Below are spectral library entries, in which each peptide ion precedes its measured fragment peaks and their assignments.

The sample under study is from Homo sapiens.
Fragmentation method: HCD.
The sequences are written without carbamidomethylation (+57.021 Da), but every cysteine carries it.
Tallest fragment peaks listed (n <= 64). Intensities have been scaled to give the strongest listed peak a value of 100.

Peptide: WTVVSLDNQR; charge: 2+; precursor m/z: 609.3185
120.082 8
129.103 7
130.066 17
136.076 10
150.951 6
159.092 39 W immonium
175.119 8 y1
185.093 9
215.143 7
242.131 9
253.097 10
254.025 8
270.124 52 b2-H2O
288.136 17 b2
342.183 11
355.072 11
363.086 9
369.193 45 b3-H2O
417.224 36 y3
447.257 12
481.786 12
516.436 10
532.248 12 y4
552.324 38
594.859 17
595.369 16
732.368 100 y6
831.437 59 y7
930.508 82 y8
941.882 12
972.377 11
1031.554 14 y9
1032.547 16
1056.728 11
How sure: 99%

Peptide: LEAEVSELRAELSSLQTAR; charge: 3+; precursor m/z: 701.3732
129.102 11
147.113 4
155.081 2 int(TA-H2O)
173.092 2 int(TA)
175.119 8 y1
197.128 3
201.087 10 int(EA)
201.123 3 int(LS)
215.139 47 a2
217.082 3 int(SE)
229.118 3 int(EV)
240.134 2
241.154 4
243.133 38 b2
298.140 3
314.171 8 b3
329.194 3 y3-H2O
330.130 2 int(EAE)
356.180 5
443.212 5 b4
475.264 3 y4
561.293 2
588.352 3 y5
672.881 11 y12(2+)
675.381 4 y6
737.404 5 y13(2+)
737.917 3
762.410 7 y7
763.423 2
775.406 3
780.861 3
780.919 36 y14(2+)
785.424 3
802.481 2
803.482 3
821.465 2 y15-H2O(2+)
821.958 3
830.391 3
830.469 28 y15(2+)
830.970 32 y15(2+) isotope
875.496 6 y8
876.512 2
885.986 4 y16-H2O(2+)
894.992 18 y16(2+)
895.408 3
909.000 3
912.502 2
921.509 3
922.007 8
930.375 3
930.421 9
930.512 77 y17(2+)
930.879 5
930.921 12
931.015 100 y17(2+) isotope
986.029 4 y18-H2O(2+)
986.531 10 y9-H2O
995.037 16
995.435 4
995.538 33
1003.526 2
1004.556 2 y9
1075.600 6
1214.683 2
How sure: 99%

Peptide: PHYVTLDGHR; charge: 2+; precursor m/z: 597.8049
110.071 28 H immonium
129.102 5
136.076 5 Y immonium
138.066 2
147.113 2
158.093 2 y1-NH3
162.103 7
166.061 31
175.119 24 y1
189.113 2
190.098 2
195.088 3 int(GH)
207.124 21 a2
217.108 2 b2-H2O
226.155 3
228.113 2
235.119 100 b2
249.160 3
252.145 2
260.197 2
263.139 2 int(YV)
273.135 16 int(HY-CO)
277.155 1
295.151 3 y2-NH3
301.129 16 int(HY)
309.167 1
311.114 3
312.178 2 y2
321.228 3
324.228 1
329.124 2
334.162 2
339.239 4
352.173 5 y3-NH3
369.199 56 y3
382.187 7
398.182 12 b3
400.198 3 int(HYV)
428.193 3
452.323 4
467.199 2 y4-NH3
470.333 5
484.227 4 y4
497.251 2 b4
506.284 2
549.277 3 y9(2+)
554.270 2
580.285 4 b5-H2O
580.418 4
680.348 1 y6-H2O
681.331 2 y6-NH3
698.358 17 y6
731.431 2
758.385 1
779.417 2 y7-H2O
780.401 2 y7-NH3
797.426 31 y7
900.462 2
918.489 2
942.477 2 y8-H2O
943.464 5 y8-NH3
960.489 53 y8
970.471 1
1097.547 4 y9
How sure: 99%

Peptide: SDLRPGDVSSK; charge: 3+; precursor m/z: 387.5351
120.081 11
129.102 100 y1-H2O
130.086 40 y1-NH3
131.081 15
136.076 7
147.113 53 y1
157.061 69
175.071 37 a2
175.119 32
186.124 7
199.108 8
201.123 13
203.066 19 b2
216.134 18 y2-H2O
234.145 42 y2
253.166 34
268.130 7
270.108 18 int(PGD)
270.192 14
272.171 6
321.177 42 y3
325.186 6
345.176 9 y7(2+)
369.177 5 int(PGDV)
385.219 17 int(DLR)
420.245 20 y4
423.227 12 y8(2+)
426.209 7 int(RPGD)
432.284 5
456.232 9
459.246 7
470.764 5 y9-H2O(2+)
472.253 6 b4
479.769 62 y9(2+)
514.298 7
528.283 5 y10-H2O(2+)
530.271 6
530.336 5
537.282 20 y10(2+)
539.293 75
555.298 7
587.293 31
592.293 6 y6
626.337 5
636.310 5
638.361 14
645.356 11
646.368 5
654.320 46
655.334 9
689.345 23 y7
697.398 10
707.383 11
725.405 17
741.353 10 b7
753.389 10
784.432 12
794.430 6
812.441 14
822.411 7 b8-H2O
830.438 6
840.438 10
899.478 6
927.458 5 b9
How sure: 99%

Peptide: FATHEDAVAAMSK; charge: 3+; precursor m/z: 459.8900
120.081 100 F immonium
129.102 27 y1-H2O
130.086 12 y1-NH3
147.113 22 y1
153.091 4
166.053 6
171.113 4 int(AV)
171.149 15
191.118 15 a2
199.144 4
201.123 11
216.134 14 y2-H2O
217.098 3
218.150 7
219.080 3 int(MS)
219.113 4 b2
229.046 9
234.123 3
234.144 46 y2
239.114 13 int(TH)
252.897 7
263.103 7
267.110 3 int(HE)
276.156 6
279.137 6
298.103 10
310.151 7 int(ATH)
346.883 15
351.147 12 b6(2+)
363.665 6
365.185 25 y3
368.155 4 int(THE)
372.669 10
379.197 22
382.135 6 int(HED)
399.139 3
422.203 6
423.196 3
436.220 34 y4
441.207 13
442.104 7
483.183 8 int(THED)
507.258 72 y5
529.750 29 y10(2+)
554.221 16
580.276 14 y11(2+)
581.267 3
586.260 4 b5
606.326 10 y6
614.351 6
615.793 14 y12(2+)
625.260 12
677.362 4 y7
701.287 23 b6
701.378 4
724.325 9
744.329 8 a7
754.316 14 b7-H2O
772.327 57 b7
788.413 8
792.389 3 y8
795.359 9
871.378 11
921.434 17 y9
How sure: 90%